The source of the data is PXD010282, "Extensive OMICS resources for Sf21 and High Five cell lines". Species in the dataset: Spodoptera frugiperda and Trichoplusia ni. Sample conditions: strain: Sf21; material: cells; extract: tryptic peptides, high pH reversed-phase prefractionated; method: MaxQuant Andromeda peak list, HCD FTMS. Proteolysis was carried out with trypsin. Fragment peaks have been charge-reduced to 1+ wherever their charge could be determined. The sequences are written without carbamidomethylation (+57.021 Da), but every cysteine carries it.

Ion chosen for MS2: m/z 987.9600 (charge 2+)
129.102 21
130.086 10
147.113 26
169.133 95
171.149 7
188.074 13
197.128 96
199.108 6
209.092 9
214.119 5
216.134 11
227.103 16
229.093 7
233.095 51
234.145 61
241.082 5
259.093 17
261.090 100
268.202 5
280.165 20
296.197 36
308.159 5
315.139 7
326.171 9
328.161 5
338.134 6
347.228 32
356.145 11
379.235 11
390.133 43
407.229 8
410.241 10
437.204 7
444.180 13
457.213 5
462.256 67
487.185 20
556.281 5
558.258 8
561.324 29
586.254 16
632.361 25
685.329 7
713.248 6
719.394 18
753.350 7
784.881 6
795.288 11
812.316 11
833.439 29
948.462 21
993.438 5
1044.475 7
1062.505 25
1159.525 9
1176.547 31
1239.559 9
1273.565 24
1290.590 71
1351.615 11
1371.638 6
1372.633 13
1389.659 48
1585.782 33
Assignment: MEEPVVNNNDNSAVDLSK (99%)
Modified residues: none
Molecular formula: C80H131N23O33S
Monoisotopic mass: 1973.9000 Da
Error: +2.7 ppm
Measured neutral mass: 1973.905 Da
Residues the ladder does not order: M1-E2
Ion assignments: y1-H2O = 129.102 | y1-NH3 = 130.086 | y1 = 147.113 | int. PV-CO = 169.133 | int. PV = 197.128 | int. EP-CO = 199.108 | int. EP-H2O = 209.092 | int. VN = 214.119 | y2-H2O = 216.134 | int. EP = 227.103 | int. NN = 229.093 | a2 = 233.095 | y2 = 234.145 | int. EE-H2O = 241.082 | int. EE = 259.093 | b2 = 261.090 | int. PVV = 296.197 | int. EPV-H2O = 308.159 | int. EPV = 326.171 | int. VNN = 328.161 | int. EEP-H2O = 338.134 | y3 = 347.228 | int. EEP = 356.145 | b3 = 390.133 | int. PVVN = 410.241 | y4 = 462.256 | b4 = 487.185 | a5 = 558.258 | y5 = 561.324 | b5 = 586.254 | y6 = 632.361 | b6 = 685.329 | y7 = 719.394 | y15-NH3++ = 784.881 | y8 = 833.439 | y9 = 948.462 | y10 = 1062.505 | y11-NH3 = 1159.525 | y11 = 1176.547 | y12-NH3 = 1273.565 | y12 = 1290.590 | y13-H2O = 1371.638 | y13-NH3 = 1372.633 | y13 = 1389.659 | y15 = 1585.782